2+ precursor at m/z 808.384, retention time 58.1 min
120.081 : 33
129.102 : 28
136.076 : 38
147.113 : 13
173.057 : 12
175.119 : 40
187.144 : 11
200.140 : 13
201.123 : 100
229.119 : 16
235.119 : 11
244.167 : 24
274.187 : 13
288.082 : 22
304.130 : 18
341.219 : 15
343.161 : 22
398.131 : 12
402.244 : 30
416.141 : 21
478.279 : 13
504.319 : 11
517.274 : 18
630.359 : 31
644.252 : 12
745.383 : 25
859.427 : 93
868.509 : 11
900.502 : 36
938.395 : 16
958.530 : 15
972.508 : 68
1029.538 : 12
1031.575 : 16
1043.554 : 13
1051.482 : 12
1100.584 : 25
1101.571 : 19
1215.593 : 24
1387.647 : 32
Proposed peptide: DIN[Deamidated]GDGAINDLDQVR
Certainty: moderate
Alternative assignments: none found
Fragment ions: internal-N[Deamidated]G 173.057 | y1 175.119 | a2 201.123 | b2 229.119 | y2 274.187 | internal-N[Deamidated]GD 288.082 | internal-IND 343.161 | y3 402.244 | y4 517.274 | y5 630.359 | b7 644.252 | y6 745.383 | y7 859.427 | y8 972.508 | y9 1043.554 | y11 1215.593 | y13 1387.647

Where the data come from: Material from Maribacter sp. MAR_2009_72 was analysed. Experimental condition: strain: MAR_2009_72 (DSM 29384); material: cells; medium: HaHa_100V with 0.3 g/L casamino acids; treatment: galactose; dose: 2 g/L; time: harvest at OD600 0.25. Proteolysis: trypsin. Data were collected with HCD fragmentation on Q Exactive HF.